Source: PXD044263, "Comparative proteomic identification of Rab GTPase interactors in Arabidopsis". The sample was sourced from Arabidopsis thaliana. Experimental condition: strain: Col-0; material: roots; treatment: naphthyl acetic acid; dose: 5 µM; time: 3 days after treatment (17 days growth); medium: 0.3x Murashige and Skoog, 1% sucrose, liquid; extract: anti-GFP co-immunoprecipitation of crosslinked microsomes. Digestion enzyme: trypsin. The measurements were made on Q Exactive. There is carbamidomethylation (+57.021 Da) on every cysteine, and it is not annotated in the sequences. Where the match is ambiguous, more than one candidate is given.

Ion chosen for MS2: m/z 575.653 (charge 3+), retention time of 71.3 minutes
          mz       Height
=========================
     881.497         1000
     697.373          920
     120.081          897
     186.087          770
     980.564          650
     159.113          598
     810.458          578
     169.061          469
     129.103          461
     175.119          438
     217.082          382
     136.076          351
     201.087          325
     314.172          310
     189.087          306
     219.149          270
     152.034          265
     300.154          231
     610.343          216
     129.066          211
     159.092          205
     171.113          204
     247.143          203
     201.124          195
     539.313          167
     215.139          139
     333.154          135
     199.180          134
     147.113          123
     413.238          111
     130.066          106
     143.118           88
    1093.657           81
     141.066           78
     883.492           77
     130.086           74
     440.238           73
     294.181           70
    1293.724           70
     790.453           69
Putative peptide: GQFVAEIVAISAVQHR, probability 99%
Calculated monoisotopic mass: 1723.9370 Da; Measured neutral mass: 1723.937 Da; Order taken from the database: G1-Q2, A5-E6, A12-V13, Q14-H15
Fragment matches:
881.497  y8+
697.373  y6+
120.081  imm F
186.087  b2+
980.564  y9+
810.458  y7+
169.061  b2-NH3+
175.119  y1+
201.087  internal AE
314.172  internal AEI
219.149  internal FV-CO
300.154  internal VAE
610.343  y5+
171.113  internal VA
247.143  internal FV
201.124  internal IS
333.154  b3+
413.238  internal VAEI
143.118  internal VA-CO
1093.657  y10+
440.238  y3+
1293.724  y12+